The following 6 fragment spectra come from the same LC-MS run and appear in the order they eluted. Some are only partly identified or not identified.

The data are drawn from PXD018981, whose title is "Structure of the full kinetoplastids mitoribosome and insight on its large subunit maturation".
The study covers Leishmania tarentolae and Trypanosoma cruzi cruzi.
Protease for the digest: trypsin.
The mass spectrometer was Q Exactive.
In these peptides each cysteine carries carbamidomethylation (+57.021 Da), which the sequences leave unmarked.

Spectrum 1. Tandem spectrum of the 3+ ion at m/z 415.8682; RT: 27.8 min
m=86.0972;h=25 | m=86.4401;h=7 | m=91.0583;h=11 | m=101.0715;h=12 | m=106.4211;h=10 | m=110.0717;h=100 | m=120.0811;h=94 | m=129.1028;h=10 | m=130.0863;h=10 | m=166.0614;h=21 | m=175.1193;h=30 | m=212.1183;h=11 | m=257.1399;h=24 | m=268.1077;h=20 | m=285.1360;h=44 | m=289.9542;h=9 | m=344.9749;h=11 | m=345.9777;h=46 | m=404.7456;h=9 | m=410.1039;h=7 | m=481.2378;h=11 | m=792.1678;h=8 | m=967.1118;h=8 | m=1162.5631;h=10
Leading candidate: no reliable match
Observed mass: 1244.583 Da

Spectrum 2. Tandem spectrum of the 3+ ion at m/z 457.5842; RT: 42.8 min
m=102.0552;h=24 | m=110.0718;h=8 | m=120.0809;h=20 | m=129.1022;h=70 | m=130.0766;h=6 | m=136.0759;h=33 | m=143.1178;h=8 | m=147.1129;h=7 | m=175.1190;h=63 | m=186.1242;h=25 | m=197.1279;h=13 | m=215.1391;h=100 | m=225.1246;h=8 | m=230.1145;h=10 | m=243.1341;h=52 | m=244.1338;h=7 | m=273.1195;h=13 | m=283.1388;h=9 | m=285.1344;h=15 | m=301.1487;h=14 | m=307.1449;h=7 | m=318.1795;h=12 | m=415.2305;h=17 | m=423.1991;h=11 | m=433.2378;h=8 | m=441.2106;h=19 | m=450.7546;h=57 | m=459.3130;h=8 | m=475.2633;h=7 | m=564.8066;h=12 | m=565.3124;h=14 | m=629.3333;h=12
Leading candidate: LELDPTNEKRR
ID confidence: 0.80
Observed mass: 1369.731 Da
Peaks accounted for:
215.1391 → a2
175.1190 → y1
450.7546 → y7++
243.1341 → b2
102.0552 → imm. E
565.3124 → y9++ isotope
564.8066 → y9++
629.3333 → y10++
459.3130 → y3
225.1246 → b2-H2O

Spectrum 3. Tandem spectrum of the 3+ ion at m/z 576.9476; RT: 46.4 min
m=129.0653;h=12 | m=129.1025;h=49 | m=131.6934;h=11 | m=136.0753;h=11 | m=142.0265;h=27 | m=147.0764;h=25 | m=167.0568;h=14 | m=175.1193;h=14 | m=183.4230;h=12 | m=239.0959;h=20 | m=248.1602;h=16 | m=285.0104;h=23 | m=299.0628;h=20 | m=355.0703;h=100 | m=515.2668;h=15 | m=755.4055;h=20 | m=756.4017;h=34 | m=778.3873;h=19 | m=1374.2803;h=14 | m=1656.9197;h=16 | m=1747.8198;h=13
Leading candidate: no reliable match
Observed mass: 1727.821 Da

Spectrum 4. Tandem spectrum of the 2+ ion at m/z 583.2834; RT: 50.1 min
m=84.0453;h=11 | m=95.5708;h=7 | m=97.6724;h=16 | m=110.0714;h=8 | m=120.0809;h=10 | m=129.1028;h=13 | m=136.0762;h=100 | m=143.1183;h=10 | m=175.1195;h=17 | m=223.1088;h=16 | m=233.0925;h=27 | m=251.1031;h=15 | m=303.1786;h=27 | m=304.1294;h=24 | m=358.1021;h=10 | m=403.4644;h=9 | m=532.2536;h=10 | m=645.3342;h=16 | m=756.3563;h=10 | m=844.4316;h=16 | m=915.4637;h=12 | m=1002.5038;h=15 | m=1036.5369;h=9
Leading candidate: unidentified
Observed mass: 1164.552 Da

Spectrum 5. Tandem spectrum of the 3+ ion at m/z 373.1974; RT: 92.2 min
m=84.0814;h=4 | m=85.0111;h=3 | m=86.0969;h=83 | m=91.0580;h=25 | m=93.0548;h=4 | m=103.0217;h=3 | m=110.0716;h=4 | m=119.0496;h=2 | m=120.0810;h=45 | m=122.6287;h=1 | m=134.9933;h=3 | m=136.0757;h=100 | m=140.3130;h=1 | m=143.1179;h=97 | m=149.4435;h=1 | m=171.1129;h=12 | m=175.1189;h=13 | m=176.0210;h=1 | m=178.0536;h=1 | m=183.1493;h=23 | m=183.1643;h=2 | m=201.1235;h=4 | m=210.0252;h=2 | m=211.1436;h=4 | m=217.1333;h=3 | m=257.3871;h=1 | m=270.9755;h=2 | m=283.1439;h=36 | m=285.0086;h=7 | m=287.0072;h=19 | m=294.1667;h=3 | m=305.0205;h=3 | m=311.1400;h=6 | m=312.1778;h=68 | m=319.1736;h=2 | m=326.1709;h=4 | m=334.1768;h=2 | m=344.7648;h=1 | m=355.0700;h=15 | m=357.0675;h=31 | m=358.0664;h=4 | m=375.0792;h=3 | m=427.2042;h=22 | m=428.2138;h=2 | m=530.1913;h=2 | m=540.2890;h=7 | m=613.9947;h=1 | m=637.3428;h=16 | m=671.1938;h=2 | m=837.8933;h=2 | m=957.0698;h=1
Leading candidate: no peptide assigned
Observed mass: 1116.570 Da

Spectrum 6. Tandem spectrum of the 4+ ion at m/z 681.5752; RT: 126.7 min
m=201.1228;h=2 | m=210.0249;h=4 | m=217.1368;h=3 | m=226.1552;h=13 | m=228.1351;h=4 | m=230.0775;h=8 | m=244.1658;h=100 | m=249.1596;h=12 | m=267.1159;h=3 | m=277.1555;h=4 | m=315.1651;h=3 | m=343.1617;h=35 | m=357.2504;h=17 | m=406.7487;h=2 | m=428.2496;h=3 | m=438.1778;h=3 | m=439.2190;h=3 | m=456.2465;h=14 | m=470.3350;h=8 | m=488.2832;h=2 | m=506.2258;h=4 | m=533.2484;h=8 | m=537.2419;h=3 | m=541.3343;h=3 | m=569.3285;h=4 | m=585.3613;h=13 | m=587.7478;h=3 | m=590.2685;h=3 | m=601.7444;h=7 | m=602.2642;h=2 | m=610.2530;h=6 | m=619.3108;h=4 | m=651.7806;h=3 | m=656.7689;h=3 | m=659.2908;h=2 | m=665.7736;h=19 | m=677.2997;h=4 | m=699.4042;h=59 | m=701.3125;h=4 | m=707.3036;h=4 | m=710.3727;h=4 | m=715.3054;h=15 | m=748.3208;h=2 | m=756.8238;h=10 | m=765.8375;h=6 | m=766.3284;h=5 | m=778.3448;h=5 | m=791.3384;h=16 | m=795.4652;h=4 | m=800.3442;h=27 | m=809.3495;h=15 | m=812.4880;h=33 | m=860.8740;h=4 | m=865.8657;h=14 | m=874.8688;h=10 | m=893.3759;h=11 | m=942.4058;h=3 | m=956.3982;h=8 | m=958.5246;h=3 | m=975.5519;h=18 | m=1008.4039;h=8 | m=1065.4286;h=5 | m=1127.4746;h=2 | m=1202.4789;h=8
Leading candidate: none found
Observed mass: 2722.272 Da